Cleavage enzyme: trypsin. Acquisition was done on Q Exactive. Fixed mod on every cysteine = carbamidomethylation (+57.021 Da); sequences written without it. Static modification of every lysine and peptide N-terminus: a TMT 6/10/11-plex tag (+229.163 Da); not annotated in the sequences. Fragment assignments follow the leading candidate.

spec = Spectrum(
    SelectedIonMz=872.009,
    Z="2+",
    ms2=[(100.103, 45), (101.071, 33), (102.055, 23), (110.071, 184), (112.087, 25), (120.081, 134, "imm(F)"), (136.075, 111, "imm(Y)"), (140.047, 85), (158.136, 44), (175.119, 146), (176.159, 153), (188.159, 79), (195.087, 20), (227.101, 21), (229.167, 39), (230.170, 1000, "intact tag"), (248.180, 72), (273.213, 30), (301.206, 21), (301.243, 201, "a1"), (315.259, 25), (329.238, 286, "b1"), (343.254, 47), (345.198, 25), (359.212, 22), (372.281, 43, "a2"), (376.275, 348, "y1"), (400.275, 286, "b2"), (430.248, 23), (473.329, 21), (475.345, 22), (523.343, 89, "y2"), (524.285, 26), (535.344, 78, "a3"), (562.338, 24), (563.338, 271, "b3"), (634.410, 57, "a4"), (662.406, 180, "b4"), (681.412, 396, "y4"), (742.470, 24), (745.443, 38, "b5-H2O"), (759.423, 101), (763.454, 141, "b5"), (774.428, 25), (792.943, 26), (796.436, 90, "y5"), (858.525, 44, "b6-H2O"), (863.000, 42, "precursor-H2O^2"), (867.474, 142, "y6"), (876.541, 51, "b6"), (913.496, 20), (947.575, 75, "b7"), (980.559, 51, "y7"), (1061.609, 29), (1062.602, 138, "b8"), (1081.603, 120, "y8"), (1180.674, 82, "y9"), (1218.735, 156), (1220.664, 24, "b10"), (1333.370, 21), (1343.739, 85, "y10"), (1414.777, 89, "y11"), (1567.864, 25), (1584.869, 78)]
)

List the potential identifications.
VAYVTLADGTFK
ID confidence: firm

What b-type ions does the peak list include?
b1, b2, b3, b4, b5, b6, b7, b8 and b10.

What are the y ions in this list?
y1, y2, y4, y5, y6, y7, y8, y9, y10 and y11.